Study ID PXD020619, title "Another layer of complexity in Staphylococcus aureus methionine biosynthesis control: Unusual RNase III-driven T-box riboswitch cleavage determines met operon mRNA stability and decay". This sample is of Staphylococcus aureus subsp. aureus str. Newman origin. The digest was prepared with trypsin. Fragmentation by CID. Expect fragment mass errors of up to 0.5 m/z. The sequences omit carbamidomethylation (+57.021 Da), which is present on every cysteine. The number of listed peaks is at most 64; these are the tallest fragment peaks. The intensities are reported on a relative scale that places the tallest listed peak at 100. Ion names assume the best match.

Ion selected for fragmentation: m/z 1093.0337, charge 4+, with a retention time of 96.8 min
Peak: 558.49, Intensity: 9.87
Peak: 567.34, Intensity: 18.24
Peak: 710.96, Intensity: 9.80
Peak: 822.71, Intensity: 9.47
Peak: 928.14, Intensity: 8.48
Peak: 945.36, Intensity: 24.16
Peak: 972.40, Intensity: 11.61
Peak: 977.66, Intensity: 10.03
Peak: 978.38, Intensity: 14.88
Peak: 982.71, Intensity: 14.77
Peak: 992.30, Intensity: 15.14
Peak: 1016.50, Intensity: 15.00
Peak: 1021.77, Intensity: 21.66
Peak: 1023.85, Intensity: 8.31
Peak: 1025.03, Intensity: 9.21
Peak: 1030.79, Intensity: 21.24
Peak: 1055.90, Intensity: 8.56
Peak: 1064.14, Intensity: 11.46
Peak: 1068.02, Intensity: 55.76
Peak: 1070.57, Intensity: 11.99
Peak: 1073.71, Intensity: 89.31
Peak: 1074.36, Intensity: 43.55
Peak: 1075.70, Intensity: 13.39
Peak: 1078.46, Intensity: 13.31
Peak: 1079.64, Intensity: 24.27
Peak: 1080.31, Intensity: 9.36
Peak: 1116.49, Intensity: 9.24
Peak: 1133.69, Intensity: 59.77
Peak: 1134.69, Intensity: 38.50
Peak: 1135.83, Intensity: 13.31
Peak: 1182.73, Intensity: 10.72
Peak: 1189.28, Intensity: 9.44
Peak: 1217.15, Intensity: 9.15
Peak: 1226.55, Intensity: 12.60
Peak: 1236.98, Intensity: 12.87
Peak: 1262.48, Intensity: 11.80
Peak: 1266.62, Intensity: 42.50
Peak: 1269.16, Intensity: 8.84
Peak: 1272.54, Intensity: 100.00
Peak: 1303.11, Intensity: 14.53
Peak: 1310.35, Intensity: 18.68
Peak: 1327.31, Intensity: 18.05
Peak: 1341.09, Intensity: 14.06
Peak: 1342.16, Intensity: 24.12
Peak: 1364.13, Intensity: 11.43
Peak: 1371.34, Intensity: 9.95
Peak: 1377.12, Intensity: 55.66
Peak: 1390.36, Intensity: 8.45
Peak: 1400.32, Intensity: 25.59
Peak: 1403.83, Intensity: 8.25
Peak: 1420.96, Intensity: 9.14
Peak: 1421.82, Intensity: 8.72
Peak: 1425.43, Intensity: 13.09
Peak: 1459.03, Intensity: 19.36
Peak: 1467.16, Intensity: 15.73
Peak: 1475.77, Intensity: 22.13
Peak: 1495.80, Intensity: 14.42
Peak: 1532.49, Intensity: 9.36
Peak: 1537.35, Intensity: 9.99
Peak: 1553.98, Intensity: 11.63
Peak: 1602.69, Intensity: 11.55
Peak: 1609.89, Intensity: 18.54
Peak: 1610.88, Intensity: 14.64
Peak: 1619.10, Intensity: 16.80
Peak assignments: 567.34: y9²⁺, 710.96: y12²⁺, 1021.77: y26³⁺ or b9, 1133.69: y9, 1134.69: y9+i, 1262.48: y10, 1377.12: y36³⁺, 1619.10: b29²⁺
Leading candidate: QLSNISYTNNATFPAYHR(+10.01)PTSPDYTVGTEPLTQQTYFK(+8.01) (medium, 75%)